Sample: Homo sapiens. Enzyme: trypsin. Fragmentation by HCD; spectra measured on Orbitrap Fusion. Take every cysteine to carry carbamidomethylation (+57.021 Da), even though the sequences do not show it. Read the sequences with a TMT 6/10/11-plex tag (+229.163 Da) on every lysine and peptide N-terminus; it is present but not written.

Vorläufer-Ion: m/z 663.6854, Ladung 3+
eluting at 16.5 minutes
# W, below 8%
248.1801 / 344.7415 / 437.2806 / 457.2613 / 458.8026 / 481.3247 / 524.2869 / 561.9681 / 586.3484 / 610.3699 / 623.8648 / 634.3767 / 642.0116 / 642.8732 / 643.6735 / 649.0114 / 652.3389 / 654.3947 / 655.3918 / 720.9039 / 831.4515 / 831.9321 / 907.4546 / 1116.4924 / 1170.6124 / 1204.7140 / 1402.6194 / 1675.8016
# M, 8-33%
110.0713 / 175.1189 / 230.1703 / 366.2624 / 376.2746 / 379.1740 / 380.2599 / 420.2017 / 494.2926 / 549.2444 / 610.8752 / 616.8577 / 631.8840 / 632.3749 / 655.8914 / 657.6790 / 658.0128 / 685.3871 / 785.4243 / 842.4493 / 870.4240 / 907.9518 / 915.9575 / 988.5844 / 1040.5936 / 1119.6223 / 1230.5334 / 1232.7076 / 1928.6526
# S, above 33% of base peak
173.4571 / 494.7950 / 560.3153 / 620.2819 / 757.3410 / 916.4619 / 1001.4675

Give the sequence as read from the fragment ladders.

The precursor ion at m/z 663.6854 carries charge 3+, so its neutral mass is 1988.034 Da.

Take water plus a proton (19.018) as the start and read the y series from the C-terminus:
y1 175.1189: +156.1011 = R
y3 420.2017: +245.0828 = maybe M + N; order not shown
y4 549.2444: +129.0427 = E
y5 620.2819: +71.0375 = A
y6 757.3410: +137.0591 = H
y7 870.4240: +113.0830 = L/I
y8 1001.4675: +131.0435 = M
y9 1116.4924: +115.0249 = D
y10 1230.5334: +114.0410 = N
y12 1402.6194: +172.0860 = maybe A + T; order not shown
Difference between MH+ and the last y ion: 586.42 = K(+229.16) with the terminal +229.16

Reading the b ions from the N-terminus, with a proton (1.007) as the start:
b 988.5844: +987.5771 = a gap that this step does not resolve
b 1119.6223: +131.0379 = M
b 1232.7076: +113.0853 = L/I

So far the sequence reads K[gap 172.0860]NDMLHAE[gap 245.0828]R, with masses in place of the unread parts. L is written for L/I.

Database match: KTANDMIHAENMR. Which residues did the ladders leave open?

172.0860 = TA (calculated 172.085)
245.0828 = NM (calculated 245.083)
Peptide mass: 1988.034 Da (calculated).

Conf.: secure
Peak identities:
175.1189	y1
420.2017	y3
549.2444	y4
620.2819	y5
757.3410	y6
379.1740	y6^2
870.4240	y7
1001.4675	y8
1116.4924	y9
1230.5334	y10
1402.6194	y12
344.7415	b2^2
380.2599	b3^2
437.2806	b4^2
988.5844	b5
494.7950	b5^2
1119.6223	b6
560.3153	b6^2
1232.7076	b7
616.8577	b7^2
685.3871	b8^2
720.9039	b9^2
785.4243	b10^2
842.4493	b11^2
1204.7140	a7
657.6790	parent-18^3
658.0128	parent-17^3
110.0713	imm H
230.1703	whole tag